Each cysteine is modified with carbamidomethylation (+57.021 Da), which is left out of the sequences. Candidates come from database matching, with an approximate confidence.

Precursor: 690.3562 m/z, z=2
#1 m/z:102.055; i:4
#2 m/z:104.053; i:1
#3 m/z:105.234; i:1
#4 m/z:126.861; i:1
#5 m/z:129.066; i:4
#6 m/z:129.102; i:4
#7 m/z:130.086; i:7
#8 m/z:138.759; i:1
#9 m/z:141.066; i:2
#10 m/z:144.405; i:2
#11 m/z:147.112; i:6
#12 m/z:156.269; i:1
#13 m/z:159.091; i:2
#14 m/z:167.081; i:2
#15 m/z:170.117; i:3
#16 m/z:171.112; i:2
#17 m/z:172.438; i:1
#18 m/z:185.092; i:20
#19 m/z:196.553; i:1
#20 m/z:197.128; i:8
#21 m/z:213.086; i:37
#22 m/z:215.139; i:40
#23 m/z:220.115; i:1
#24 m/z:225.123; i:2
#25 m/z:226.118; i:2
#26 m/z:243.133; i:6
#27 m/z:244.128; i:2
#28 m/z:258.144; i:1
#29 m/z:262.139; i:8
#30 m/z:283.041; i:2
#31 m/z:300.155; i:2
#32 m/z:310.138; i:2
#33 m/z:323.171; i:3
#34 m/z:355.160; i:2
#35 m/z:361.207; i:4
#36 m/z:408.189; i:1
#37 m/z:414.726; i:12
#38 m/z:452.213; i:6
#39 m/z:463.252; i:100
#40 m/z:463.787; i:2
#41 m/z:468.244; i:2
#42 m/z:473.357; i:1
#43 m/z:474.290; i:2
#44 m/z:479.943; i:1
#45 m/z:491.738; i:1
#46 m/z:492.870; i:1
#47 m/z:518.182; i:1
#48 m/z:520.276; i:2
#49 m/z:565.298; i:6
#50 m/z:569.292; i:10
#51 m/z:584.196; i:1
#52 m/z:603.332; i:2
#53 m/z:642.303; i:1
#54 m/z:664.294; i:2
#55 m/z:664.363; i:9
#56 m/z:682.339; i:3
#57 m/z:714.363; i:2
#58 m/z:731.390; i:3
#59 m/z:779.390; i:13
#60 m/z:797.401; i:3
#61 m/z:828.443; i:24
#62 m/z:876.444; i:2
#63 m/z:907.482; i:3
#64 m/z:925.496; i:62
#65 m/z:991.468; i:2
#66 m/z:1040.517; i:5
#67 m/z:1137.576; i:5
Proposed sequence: EIPDPPQELVDK
How sure: almost certain, 99%
Runners-up: none close
PTMs: none
Calculated mass: 1378.6980 Da
Mass error: -0.1 ppm
Explained intensity: 85%
Order not fixed by the main ion series: E1-I2
Labelled peaks: 102.055 a1; 129.102 y1-H2O; 130.086 y1-NH3; 147.112 y1; 185.092 internal PD-CO; 213.086 internal PD; 215.139 a2; 225.123 b2-H2O; 226.118 internal PQ; 243.133 b2; 244.128 y2-H2O; 262.139 y2; 310.138 internal PDP; 323.171 internal PPQ; 355.160 internal PQE; 361.207 y3; 414.726 y7(2+); 452.213 internal PPQE; 463.252 y8(2+); 468.244 internal PQEL; 474.290 y4; 565.298 internal PPQEL; 569.292 y10(2+); 603.332 y5; 664.294 internal PDPPQE; 664.363 internal PPQELV; 682.339 internal PQELVD; 714.363 y6-NH3; 731.390 y6; 828.443 y7; 907.482 y8-H2O; 925.496 y8; 1040.517 y9; 1137.576 y10

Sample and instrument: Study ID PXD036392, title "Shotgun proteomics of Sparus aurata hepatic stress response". Sample organism: Sparus aurata. Sample conditions: material: liver; trial: overcrowding; time: 54 days. The proteins had been digested by trypsin. Instrument of acquisition: Q Exactive.